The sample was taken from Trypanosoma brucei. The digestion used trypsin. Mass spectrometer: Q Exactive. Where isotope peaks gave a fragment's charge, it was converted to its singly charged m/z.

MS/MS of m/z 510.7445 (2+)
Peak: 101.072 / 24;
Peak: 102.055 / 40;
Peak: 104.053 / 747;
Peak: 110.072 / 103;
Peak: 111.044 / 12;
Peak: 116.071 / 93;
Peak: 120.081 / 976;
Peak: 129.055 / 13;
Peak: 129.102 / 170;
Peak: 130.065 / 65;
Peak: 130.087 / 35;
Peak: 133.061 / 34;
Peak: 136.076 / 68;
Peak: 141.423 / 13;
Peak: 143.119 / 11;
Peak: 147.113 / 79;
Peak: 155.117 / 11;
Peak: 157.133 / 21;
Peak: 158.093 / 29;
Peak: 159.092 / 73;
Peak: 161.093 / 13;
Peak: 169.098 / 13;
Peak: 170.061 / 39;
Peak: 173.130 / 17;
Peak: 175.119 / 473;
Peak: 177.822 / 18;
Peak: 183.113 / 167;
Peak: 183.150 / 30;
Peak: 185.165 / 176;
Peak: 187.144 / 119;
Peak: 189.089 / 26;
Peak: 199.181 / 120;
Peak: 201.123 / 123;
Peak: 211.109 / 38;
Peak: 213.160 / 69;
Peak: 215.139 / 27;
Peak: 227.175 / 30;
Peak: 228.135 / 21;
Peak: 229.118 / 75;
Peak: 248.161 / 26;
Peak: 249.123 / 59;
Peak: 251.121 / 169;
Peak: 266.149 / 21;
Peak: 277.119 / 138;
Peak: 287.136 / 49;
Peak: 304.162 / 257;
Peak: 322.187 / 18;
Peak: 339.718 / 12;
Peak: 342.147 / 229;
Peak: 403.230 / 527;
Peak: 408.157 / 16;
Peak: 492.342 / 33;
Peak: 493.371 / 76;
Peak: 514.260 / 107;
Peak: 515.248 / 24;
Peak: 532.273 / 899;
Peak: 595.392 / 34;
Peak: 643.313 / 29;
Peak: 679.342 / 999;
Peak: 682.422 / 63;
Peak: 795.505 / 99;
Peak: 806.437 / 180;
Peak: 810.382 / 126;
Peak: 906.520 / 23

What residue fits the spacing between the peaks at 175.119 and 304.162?
A residue mass of 129.043, that of glutamate (E), matches the observed gap of 129.043.

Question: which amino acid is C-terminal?
Arginine, written R.

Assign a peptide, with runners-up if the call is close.
(pyro)-QVMFEVER (99%)

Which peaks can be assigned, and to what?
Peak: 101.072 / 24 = imm. Q;
Peak: 102.055 / 40 = imm. E;
Peak: 104.053 / 747 = imm. M;
Peak: 110.072 / 103 = ?;
Peak: 111.044 / 12 = ?;
Peak: 116.071 / 93 = ?;
Peak: 120.081 / 976 = imm. F;
Peak: 129.055 / 13 = ?;
Peak: 129.102 / 170 = ?;
Peak: 130.065 / 65 = ?;
Peak: 130.087 / 35 = ?;
Peak: 133.061 / 34 = ?;
Peak: 136.076 / 68 = ?;
Peak: 141.423 / 13 = ?;
Peak: 143.119 / 11 = ?;
Peak: 147.113 / 79 = ?;
Peak: 155.117 / 11 = ?;
Peak: 157.133 / 21 = ?;
Peak: 158.093 / 29 = y1-NH3;
Peak: 159.092 / 73 = ?;
Peak: 161.093 / 13 = ?;
Peak: 169.098 / 13 = ?;
Peak: 170.061 / 39 = ?;
Peak: 173.130 / 17 = ?;
Peak: 175.119 / 473 = y1;
Peak: 177.822 / 18 = ?;
Peak: 183.113 / 167 = a2;
Peak: 183.150 / 30 = ?;
Peak: 185.165 / 176 = ?;
Peak: 187.144 / 119 = ?;
Peak: 189.089 / 26 = ?;
Peak: 199.181 / 120 = ?;
Peak: 201.123 / 123 = int. EV-CO;
Peak: 211.109 / 38 = b2;
Peak: 213.160 / 69 = ?;
Peak: 215.139 / 27 = ?;
Peak: 227.175 / 30 = ?;
Peak: 228.135 / 21 = ?;
Peak: 229.118 / 75 = int. EV;
Peak: 248.161 / 26 = ?;
Peak: 249.123 / 59 = int. FE-CO;
Peak: 251.121 / 169 = ?;
Peak: 266.149 / 21 = ?;
Peak: 277.119 / 138 = int. FE;
Peak: 287.136 / 49 = y2-NH3;
Peak: 304.162 / 257 = y2;
Peak: 322.187 / 18 = ?;
Peak: 339.718 / 12 = ?;
Peak: 342.147 / 229 = b3;
Peak: 403.230 / 527 = y3;
Peak: 408.157 / 16 = int. MFE;
Peak: 492.342 / 33 = ?;
Peak: 493.371 / 76 = ?;
Peak: 514.260 / 107 = y4-H2O;
Peak: 515.248 / 24 = y4-NH3;
Peak: 532.273 / 899 = y4;
Peak: 595.392 / 34 = ?;
Peak: 643.313 / 29 = ?;
Peak: 679.342 / 999 = y5;
Peak: 682.422 / 63 = ?;
Peak: 795.505 / 99 = ?;
Peak: 806.437 / 180 = ?;
Peak: 810.382 / 126 = y6;
Peak: 906.520 / 23 = ?